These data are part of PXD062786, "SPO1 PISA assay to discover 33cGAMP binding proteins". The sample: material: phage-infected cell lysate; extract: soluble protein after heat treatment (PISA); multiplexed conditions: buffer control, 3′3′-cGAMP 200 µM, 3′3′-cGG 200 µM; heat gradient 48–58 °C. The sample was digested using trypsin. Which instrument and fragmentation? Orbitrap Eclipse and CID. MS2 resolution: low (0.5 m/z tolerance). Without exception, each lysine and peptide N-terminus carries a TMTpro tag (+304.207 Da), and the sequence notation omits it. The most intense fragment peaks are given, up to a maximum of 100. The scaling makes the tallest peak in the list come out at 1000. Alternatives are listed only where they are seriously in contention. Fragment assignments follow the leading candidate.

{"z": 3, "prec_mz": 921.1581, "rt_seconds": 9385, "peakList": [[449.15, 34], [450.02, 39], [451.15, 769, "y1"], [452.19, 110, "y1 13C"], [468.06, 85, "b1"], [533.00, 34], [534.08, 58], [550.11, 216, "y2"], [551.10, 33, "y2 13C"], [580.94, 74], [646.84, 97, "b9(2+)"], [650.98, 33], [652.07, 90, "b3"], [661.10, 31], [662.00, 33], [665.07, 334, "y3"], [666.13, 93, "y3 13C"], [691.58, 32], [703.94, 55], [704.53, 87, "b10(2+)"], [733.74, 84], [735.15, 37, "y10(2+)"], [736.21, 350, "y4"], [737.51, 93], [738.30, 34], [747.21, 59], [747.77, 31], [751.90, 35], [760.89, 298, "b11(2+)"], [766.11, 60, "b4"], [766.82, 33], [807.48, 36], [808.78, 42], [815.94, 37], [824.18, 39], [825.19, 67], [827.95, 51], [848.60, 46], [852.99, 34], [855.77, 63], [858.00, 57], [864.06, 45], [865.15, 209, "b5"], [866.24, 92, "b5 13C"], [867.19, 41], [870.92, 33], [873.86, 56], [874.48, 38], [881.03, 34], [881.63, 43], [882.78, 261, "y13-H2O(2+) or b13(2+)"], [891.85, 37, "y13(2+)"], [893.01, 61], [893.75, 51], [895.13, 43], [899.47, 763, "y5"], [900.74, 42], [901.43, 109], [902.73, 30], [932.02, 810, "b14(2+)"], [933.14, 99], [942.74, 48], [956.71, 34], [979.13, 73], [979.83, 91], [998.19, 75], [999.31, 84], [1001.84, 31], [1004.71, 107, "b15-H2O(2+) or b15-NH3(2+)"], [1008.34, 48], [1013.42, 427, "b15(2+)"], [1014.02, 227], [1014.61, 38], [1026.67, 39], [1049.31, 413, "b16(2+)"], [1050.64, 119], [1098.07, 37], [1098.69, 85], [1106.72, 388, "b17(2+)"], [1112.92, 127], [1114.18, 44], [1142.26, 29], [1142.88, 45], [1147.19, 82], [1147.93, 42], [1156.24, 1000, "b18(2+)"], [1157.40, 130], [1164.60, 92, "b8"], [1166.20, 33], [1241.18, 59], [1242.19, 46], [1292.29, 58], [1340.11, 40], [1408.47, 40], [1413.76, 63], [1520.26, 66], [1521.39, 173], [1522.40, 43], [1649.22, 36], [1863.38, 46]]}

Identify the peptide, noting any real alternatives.
YLANVNGQQDIQDVYADVK
Match probability: 99%
Other contenders: none found

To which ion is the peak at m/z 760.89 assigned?
The peak at m/z 760.89 is b11(2+): the first 11 residues (YLANVNGQQDI), charge 2+.

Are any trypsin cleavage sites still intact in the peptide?
No missed sites.

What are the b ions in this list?
b1, b3, b4, b5, b8, b9, b10, b11, b14, b15, b16, b17 and b18.

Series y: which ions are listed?
y1, y2, y3, y4, y5, y10 and y13.